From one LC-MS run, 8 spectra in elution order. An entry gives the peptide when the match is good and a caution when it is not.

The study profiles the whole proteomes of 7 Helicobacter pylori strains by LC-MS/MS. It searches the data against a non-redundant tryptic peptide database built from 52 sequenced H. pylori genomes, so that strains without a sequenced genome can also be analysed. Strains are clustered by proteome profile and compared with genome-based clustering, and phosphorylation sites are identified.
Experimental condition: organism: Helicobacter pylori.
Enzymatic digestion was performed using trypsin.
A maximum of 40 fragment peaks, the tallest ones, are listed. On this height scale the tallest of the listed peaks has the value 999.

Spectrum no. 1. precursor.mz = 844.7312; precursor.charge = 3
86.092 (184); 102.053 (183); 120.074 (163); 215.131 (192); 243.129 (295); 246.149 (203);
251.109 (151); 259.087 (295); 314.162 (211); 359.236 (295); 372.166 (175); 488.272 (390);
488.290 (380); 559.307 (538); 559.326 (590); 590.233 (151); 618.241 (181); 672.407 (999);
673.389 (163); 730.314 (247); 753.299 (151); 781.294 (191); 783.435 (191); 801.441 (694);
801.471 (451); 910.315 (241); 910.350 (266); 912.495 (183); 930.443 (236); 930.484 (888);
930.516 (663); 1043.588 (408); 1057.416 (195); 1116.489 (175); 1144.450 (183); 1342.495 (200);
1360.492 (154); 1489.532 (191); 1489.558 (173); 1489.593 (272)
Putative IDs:
1) MFDSHYEFSSEELEKIAEIAR isolated at M+1	90%
Formula: C112H167N27O38S | Monoisotopic mass: 2530.1686 Da | Stretches of unproven order: M1-H5, S10-E11, L13-K15, I19-R21
Interpreted peaks:
- 359.236: y3 +IAR
- 488.290: y4 +E
- 559.326: y5 +A
- 672.407: y6 +I
- 618.241: b5
- 781.294: b6 +Y
- 910.350: b7 +E
- 1057.416: b8 +F
- 1144.450: b9 +S
- 1360.492: b11 +SE
- 1489.558: b12 +E
- 1342.495: b11-H2O

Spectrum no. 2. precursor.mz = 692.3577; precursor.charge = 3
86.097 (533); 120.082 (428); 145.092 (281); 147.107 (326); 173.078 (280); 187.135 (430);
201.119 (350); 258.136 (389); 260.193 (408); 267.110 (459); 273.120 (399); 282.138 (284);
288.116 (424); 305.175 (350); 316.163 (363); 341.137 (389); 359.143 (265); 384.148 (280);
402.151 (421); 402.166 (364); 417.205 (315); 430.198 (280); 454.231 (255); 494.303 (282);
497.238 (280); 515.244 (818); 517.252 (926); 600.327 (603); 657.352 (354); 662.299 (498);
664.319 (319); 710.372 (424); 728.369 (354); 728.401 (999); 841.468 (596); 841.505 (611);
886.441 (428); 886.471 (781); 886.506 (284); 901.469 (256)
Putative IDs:
1) [Carbamidomethyl]-NTEIFPFAVLGTQPQDLK	40%
Interpreted peaks:
- 260.193: y2 +LK
- 600.327: y5 +PQD
- 728.401: y6 +Q
- 886.471: y8 +GT
- 273.120: b2 +[Carbamidomethyl]-NT
- 402.166: b3 +E
- 515.244: b4 +I
- 710.372: y6-H2O
- 384.148: b3-H2O
- 497.238: b4-H2O
- 454.231: internal-PQDL
- 86.097: immonium L/I
- 120.082: immonium F

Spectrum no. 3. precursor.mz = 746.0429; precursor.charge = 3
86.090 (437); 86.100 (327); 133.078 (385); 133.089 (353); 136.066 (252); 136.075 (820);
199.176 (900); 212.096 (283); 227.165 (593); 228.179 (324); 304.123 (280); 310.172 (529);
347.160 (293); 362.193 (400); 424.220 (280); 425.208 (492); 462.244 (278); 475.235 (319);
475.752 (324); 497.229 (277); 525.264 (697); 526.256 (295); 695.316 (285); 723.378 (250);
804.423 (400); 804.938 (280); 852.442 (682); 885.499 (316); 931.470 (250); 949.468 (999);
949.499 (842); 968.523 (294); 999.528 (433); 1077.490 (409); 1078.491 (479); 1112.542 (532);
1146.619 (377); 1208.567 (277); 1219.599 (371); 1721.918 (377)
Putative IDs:
1) N[Deamidated]GQTINPGVHAFYIIWNYK	85%
Formula: C106H150N26O28 | Monoisotopic mass: 2235.1113 Da | Precursor mass error: -2.0 ppm | Stretches of unproven order: N1-Q3, T4-N6, P7-A11, Y13-I14, I15-W16, Y18-K19
Interpreted peaks:
- 310.172: y2 +YK
- 424.220: y3 +N
- 723.378: y5 +IW
- 362.193: y5++
- 999.528: y7 +YI
- 1146.619: y8 +F
- 804.423: y13++
- 968.523: y16++ +TIN
- 497.229: b5-H2O
- 1219.599: b12-H2O
- 462.244: internal-PGVHA
- 136.075: immonium Y

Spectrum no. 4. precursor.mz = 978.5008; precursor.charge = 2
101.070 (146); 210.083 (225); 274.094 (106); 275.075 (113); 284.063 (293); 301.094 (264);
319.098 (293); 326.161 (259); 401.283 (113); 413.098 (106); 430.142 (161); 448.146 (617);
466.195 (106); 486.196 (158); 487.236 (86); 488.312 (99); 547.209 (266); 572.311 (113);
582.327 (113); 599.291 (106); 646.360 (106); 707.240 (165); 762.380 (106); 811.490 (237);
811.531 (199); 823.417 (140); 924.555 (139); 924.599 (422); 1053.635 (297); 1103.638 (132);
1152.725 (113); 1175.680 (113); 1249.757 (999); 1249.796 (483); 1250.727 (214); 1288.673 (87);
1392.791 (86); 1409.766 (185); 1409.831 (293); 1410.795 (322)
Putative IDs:
1) [Carbamidomethyl]-C[Carbamidomethyl]TEVC[Carbamidomethyl]PVEIPLAELIR	40%
Interpreted peaks:
- 401.283: y3 +LIR
- 811.490: y7
- 924.599: y8 +I
- 1053.635: y9 +E
- 1249.757: y11 +PV
- 1409.766: y12 +C[Carbamidomethyl]
- 319.098: b2 +[Carbamidomethyl]-C[Carbamidomethyl]T
- 448.146: b3 +E
- 547.209: b4 +V
- 707.240: b5 +C[Carbamidomethyl]
- 301.094: b2-H2O
- 430.142: b3-H2O
- 486.196: internal-EVC[Carbamidomethyl]P

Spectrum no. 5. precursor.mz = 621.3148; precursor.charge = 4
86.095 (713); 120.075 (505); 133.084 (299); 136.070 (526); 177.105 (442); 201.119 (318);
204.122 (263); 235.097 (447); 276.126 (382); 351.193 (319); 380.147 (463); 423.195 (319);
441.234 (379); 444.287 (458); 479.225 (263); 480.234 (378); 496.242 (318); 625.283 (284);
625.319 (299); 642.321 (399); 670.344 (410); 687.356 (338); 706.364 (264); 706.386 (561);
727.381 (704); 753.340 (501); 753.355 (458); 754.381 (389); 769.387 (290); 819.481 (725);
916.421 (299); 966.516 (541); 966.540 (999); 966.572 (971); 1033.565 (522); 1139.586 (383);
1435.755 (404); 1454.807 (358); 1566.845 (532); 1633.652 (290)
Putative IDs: unknown

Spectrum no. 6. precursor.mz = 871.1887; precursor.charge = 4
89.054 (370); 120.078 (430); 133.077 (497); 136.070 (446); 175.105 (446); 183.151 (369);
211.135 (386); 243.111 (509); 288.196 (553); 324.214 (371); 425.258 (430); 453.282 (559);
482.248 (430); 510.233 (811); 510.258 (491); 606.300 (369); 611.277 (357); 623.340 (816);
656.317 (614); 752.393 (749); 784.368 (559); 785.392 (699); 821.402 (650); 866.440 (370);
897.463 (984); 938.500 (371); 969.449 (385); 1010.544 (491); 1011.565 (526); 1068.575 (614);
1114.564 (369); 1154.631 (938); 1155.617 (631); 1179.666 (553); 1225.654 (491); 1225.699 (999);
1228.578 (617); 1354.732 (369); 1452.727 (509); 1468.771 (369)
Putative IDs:
1) APH[Carbamidomethyl]FLESFQNYAPLLEVNEASGLLQC[Carbamidomethyl]AHLR	20%
2) [Carbamidomethyl]-APHFLESFQNYAPLLEVNEASGLLQC[Carbamidomethyl]AHLR	5%
3) APHFLE[Carbamidomethyl]SFQNYAPLLEVNEASGLLQC[Carbamidomethyl]AHLR	5%
Interpreted peaks under the best match:
- 425.258: y3 +HLR
- 656.317: y5 +C[Carbamidomethyl]A
- 897.463: y7 +LQ
- 1010.544: y8 +L
- 1154.631: y10 +SG
- 1225.654: y11 +A
- 623.340: b5
- 1228.578: b10
- 821.402: b7-H2O
- 120.078: immonium F

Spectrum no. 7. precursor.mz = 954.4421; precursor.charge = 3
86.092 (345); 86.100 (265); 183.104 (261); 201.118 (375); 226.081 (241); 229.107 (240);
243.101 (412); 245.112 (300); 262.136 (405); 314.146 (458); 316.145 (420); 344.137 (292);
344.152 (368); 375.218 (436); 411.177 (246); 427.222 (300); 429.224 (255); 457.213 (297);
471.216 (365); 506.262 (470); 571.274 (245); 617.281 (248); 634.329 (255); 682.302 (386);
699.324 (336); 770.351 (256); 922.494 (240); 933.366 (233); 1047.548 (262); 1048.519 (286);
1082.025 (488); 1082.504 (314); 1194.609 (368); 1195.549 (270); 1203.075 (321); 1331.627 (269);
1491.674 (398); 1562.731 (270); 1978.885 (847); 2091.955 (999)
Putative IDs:
1) IDN[Deamidated]LNQALSEAEAC[Carbamidomethyl]HFGNLEQMIDK	85%
Formula: C120H189N33O44S2 | Monoisotopic mass: 2860.3008 Da | Precursor mass error: +1.3 ppm | Source protein: Cytotoxin associated protein A (cagA, Q14U67) | Residues: 1038-1062 | Stretches of unproven order: I1-N3, L4-N5, S9-E12, H15-E20, D24-K25
Interpreted peaks:
- 262.136: y2 +DK
- 375.218: y3 +I
- 506.262: y4 +M
- 634.329: y5 +Q
- 1331.627: y11
- 1491.674: y12 +C[Carbamidomethyl]
- 1562.731: y13 +A
- 1978.885: y17
- 2091.955: y18 +L
- 344.152: b3 +IDN[Deamidated]
- 571.274: b5 +LN
- 699.324: b6 +Q
- 245.112: y2-NH3
- 682.302: b6-NH3
- 1082.504: b10-NH3
- 316.145: a3
- 314.146: internal-NQA

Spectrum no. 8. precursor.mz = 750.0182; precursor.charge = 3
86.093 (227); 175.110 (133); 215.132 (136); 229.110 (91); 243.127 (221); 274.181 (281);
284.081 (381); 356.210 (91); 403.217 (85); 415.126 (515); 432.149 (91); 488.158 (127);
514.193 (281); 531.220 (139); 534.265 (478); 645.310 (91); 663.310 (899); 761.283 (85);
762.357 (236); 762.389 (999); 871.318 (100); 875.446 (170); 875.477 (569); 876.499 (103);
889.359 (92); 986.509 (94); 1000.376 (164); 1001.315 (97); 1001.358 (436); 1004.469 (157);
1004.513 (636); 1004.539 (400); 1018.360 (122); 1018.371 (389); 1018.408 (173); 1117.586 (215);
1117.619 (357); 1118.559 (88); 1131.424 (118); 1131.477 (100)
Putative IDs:
1) QD[Carbamidomethyl]MVDDQELLELVEMEVR	35%
2) [Carbamidomethyl]-QDMVDDQELLELVEMEVR	20%
3) QDM[Carbamidomethyl]VDDQELLELVEMEVR	20%
Interpreted peaks under the best match:
- 534.265: y4
- 663.310: y5 +E
- 762.389: y6 +V
- 875.477: y7 +L
- 1004.513: y8 +E
- 1117.586: y9 +L
- 432.149: b3 +QD[Carbamidomethyl]M
- 531.220: b4 +V
- 761.283: b6 +DD
- 1018.371: b8 +QE
- 1131.477: b9 +L
- 645.310: y5-H2O
- 986.509: y8-H2O
- 415.126: b3-NH3
- 514.193: b4-NH3
- 871.318: b7-H2O
- 1000.376: b8-H2O
- 1001.358: b8-NH3
- 488.158: internal-DDQE
- 86.093: immonium L/I